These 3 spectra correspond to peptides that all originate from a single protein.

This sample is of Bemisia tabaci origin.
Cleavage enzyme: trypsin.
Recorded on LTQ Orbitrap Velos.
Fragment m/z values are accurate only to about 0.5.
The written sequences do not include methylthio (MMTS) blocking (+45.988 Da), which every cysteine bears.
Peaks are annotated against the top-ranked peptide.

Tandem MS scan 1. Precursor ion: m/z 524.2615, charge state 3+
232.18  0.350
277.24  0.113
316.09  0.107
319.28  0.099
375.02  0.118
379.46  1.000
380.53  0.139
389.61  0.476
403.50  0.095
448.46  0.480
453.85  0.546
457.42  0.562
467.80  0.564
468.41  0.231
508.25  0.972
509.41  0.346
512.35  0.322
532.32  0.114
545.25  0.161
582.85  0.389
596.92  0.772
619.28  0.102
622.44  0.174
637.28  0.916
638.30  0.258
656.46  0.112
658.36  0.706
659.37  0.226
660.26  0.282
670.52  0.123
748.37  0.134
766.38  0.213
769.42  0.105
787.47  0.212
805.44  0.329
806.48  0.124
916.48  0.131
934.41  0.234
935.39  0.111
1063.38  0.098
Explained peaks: [(232.18, "y2"), (508.25, "y4"), (637.28, "y5"), (319.28, "y5^2"), (766.38, "y6"), (457.42, "y7^2"), (545.25, "b4"), (658.36, "b5"), (805.44, "b6"), (403.50, "b6^2"), (934.41, "b7"), (467.80, "b7^2"), (1063.38, "b8"), (532.32, "b8^2"), (596.92, "b9^2"), (670.52, "b10^2"), (619.28, "y5-H2O"), (748.37, "y6-H2O"), (787.47, "b6-H2O"), (916.48, "b7-H2O"), (509.41, "y4 iso1"), (638.30, "y5 iso1"), (659.37, "b5 iso1"), (806.48, "b6 iso1"), (935.39, "b7 iso1")]
Assignment: FFHLIFEEEFGR
Certainty: almost certain

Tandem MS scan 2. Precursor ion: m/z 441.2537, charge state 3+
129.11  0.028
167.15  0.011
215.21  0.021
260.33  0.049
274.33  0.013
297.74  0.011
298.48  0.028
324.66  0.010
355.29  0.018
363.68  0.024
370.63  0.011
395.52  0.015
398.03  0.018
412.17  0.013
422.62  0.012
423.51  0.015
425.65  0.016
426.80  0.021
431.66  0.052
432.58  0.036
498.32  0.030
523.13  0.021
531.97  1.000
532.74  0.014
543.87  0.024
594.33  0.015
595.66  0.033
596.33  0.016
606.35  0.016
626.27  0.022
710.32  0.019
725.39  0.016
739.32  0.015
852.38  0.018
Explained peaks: [(498.32, "y4"), (626.27, "y5"), (426.80, "y7^2"), (531.97, "y9^2"), (595.66, "y10^2"), (260.33, "b2")]
Assignment: MKPIILQGHER
Certainty: almost certain

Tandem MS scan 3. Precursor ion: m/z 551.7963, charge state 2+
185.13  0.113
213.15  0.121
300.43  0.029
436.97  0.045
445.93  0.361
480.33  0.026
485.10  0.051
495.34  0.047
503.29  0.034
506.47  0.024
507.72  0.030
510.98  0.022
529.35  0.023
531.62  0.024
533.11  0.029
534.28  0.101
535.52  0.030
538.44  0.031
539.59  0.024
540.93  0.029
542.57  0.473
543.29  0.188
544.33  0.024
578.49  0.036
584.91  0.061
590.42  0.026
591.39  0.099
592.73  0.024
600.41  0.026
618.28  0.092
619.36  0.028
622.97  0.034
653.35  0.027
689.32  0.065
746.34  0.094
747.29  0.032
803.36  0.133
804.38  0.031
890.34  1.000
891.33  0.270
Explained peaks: [(503.29, "y4"), (618.28, "y5"), (689.32, "y6"), (746.34, "y7"), (803.36, "y8"), (890.34, "y9"), (445.93, "y9^2"), (495.34, "y10^2"), (213.15, "b2"), (185.13, "a2"), (542.57, "p-H2O^2"), (619.36, "y5 iso1"), (747.29, "y7 iso1"), (804.38, "y8 iso1"), (891.33, "y9 iso1")]
Assignment: LVSGGADNTIR
Certainty: almost certain

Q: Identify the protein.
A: Eukaryotic translation initiation factor 3 subunit I (BEMITA_LOCUS12709, A0A9P0AJI9).

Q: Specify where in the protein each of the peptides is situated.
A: MKPIILQGHER (1-11), LVSGGADNTIR (67-77), FFHLIFEEEFGR (266-277).

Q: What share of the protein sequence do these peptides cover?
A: Together they cover 34 out of 324 residues (10%).